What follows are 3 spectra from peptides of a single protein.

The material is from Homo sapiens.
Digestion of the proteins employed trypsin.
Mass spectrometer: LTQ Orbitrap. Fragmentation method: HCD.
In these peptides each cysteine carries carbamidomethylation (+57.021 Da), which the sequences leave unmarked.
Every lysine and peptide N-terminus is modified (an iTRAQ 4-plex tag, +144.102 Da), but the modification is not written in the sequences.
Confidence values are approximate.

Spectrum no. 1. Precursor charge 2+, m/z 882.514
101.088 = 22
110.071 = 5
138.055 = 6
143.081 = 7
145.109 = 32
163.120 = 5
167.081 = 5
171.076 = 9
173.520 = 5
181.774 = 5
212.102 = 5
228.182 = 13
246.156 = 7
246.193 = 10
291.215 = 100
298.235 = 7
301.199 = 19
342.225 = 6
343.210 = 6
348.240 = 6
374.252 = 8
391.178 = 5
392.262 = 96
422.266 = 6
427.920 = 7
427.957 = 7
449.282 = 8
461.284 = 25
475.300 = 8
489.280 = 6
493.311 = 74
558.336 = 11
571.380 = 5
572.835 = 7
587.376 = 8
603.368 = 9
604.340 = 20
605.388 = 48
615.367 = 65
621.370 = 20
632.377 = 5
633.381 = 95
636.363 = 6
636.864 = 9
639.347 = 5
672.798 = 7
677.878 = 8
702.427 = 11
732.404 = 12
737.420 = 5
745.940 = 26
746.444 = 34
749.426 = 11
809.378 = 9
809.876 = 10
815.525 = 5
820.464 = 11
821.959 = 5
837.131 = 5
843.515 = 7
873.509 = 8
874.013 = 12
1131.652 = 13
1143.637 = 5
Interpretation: ESKPLTAQQTTK (confidence 0.99)
Peak annotations: cleaved tag (145.109), a1 (246.156), y1 (291.215), y2-H2O (374.252), y2 (392.262), y3-H2O (475.300), y3 (493.311), y4-NH3 (604.340), a3 (605.388), b3-H2O (615.367), y4 (621.370), b3 (633.381), b9++ (636.363), b9++ 13C (636.864), int PLTAQQ (639.347), b10-H2O++ (677.878), y10++ (702.427), y5-NH3 (732.404), y11++ (745.940), y11++ 13C (746.444), y5 (749.426), a5 (815.525), y6 (820.464), b5 (843.515), precursor-H2O++ (873.509), precursor-H2O++ 13C (874.013), y9 (1131.652)

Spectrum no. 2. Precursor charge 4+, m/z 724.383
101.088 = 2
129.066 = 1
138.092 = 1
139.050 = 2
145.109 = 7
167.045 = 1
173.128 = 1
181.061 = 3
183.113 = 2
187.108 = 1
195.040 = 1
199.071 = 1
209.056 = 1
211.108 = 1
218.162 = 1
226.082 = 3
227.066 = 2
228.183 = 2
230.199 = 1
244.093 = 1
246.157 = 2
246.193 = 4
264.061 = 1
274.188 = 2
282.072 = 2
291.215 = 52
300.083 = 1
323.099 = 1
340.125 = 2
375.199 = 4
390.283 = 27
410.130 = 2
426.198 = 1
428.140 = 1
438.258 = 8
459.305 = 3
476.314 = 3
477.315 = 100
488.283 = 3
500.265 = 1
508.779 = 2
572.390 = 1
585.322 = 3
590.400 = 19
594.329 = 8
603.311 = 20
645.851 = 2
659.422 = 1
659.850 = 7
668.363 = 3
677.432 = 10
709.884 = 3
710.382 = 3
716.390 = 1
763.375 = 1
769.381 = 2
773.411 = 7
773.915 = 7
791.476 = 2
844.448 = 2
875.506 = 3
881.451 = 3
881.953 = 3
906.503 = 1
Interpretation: TEIDKPSQMQVTDVQDNSISVK (confidence 0.99)
Peak annotations: cleaved tag (145.109), int SV (187.108), a1 (218.162), int QD (244.093), b1 (246.157), y1-NH3 (274.188), y1 (291.215), b2 (375.199), y2 (390.283), b5++ (438.258), y3-H2O (459.305), y3 (477.315), b3 (488.283), y8-H2O++ (508.779), y4-H2O (572.390), b8-H2O++ (585.322), y4 (590.400), b8++ (594.329), b4 (603.311), y5-H2O (659.422), b9++ (659.850), y5 (677.432), b11++ (773.411), b11++ 13C (773.915), y6 (791.476), b5 (875.506), b13++ (881.451), b13++ 13C (881.953), y7 (906.503)

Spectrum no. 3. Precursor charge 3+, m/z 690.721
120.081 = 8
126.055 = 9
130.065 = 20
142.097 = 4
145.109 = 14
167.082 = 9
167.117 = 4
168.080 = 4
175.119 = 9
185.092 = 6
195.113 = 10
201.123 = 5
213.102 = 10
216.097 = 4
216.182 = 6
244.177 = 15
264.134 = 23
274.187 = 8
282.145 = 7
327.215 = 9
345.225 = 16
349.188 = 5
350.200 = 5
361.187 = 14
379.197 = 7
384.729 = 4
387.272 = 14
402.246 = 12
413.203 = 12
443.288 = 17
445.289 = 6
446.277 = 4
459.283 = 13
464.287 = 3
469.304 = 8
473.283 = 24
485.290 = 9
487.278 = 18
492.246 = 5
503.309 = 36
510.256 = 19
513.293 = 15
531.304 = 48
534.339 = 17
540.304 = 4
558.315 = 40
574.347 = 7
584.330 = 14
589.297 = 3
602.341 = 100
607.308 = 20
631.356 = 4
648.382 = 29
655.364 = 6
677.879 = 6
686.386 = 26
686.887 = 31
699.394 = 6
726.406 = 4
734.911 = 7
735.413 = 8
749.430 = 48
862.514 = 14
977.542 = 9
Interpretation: VTWAPPPSIDLTNFLVR (confidence 0.99)
Peak annotations: immonium F (120.081), cleaved tag (145.109), int PS-H2O (167.082), int PP-CO (167.117), y1 (175.119), int PS (185.092), int PP (195.113), int SI (201.123), int TN (216.097), a1 (216.182), b1 (244.177), int PPS-H2O (264.134), y2 (274.187), int PPS (282.145), b2-H2O (327.215), b2 (345.225), int PPPS (379.197), y3 (387.272), int PSID (413.203), a3 (503.309), int PPSID (510.256), b3-H2O (513.293), b3 (531.304), y4 (534.339), a4 (574.347), b4-H2O (584.330), b4 (602.341), int PPPSID (607.308), y5-NH3 (631.356), y5 (648.382), y12++ (686.386), y12++ 13C (686.887), b5 (699.394), y13++ (734.911), y13++ 13C (735.413), y6 (749.430), y7 (862.514), y8 (977.542)

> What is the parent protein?
Fibronectin (FN1, P02751).